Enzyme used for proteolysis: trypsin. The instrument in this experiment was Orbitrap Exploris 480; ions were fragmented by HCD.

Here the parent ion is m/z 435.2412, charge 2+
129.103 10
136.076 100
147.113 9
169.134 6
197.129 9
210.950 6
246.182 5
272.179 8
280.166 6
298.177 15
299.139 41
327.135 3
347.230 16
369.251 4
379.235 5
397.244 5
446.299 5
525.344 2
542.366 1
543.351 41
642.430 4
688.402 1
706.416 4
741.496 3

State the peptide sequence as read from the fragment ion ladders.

Neutral precursor mass: 868.468 Da, from m/z 435.2412 at charge 2+.

y series from the C-terminal end, starting value H2O + H+ (19.018):
y1 147.113: +128.095 = K
y2 246.182: +99.069 = V
y3 347.230: +101.048 = T
y4 446.299: +99.069 = V
y5 543.351: +97.052 = P
y6 706.416: +163.065 = Y
Between the last y ion and the whole peptide (MH+): 163.06 = Y

YYPVTVK, calculated mass 868.469 Da, is the peptide that was matched.

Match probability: 99%
Annotation:
147.113 → y1
246.182 → y2
347.230 → y3
446.299 → y4
543.351 → y5
272.179 → y5²⁺
706.416 → y6
327.135 → b2
129.103 → y1-H2O
525.344 → y5-H2O
688.402 → y6-H2O
299.139 → a2
169.134 → PV-CO internal
197.129 → PV internal
280.166 → PVT-H2O internal
298.177 → PVT internal
397.244 → PVTV internal
136.076 → Imm-Y